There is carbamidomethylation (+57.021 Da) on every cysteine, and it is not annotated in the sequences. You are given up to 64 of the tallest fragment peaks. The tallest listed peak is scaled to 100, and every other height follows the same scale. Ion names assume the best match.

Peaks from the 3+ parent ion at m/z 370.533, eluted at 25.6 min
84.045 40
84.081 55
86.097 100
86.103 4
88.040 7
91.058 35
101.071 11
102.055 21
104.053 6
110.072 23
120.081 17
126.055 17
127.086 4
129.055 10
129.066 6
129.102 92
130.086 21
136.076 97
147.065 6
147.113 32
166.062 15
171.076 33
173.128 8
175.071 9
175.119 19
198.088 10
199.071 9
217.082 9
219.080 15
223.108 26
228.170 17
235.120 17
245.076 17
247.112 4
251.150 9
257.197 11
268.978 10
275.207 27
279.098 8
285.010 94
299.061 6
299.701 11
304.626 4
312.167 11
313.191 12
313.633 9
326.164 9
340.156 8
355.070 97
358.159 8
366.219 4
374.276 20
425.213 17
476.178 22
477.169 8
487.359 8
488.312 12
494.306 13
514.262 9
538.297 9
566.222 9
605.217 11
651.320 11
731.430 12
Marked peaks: 147.11 = y1 +K, 275.21 = y2 +K, 374.28 = y3 +V, 487.36 = y4 +I, 731.43 = y6 +DE, 366.22 = y6 2+, 129.10 = y1-H2O, 130.09 = y1-NH3, 257.20 = y2-H2O, 299.70 = y5-H2O 2+, 198.09 = b2-H2O, 199.07 = b2-NH3, 476.18 = b4-H2O, 605.22 = b5-H2O, 101.07 = a1, 358.16 = internal DEI, 84.05 = immonium E-H2O, 84.08 = immonium K-NH3, 86.10 = immonium L/I, 88.04 = immonium D, 102.06 = immonium E, 136.08 = immonium Y
Ranking:
1. QSYDEIVKK (0.99)
Mods: none | Calculated mass: 1108.5764 Da | Bond coverage: 5 of 8 | From protein: Calpain catalytic domain-containing protein (DPMN_099114, A0A9D4LEW5) | Protein positions: 102-110 | Precursor neutral mass: 1108.577 Da | Order not shown by the fragments: Q1-Y3, D4-E5

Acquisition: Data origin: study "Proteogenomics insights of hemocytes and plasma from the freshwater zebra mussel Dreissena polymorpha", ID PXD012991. Sample source (organism): Dreissena polymorpha. Protease used: trypsin. Analysis was carried out on Q Exactive.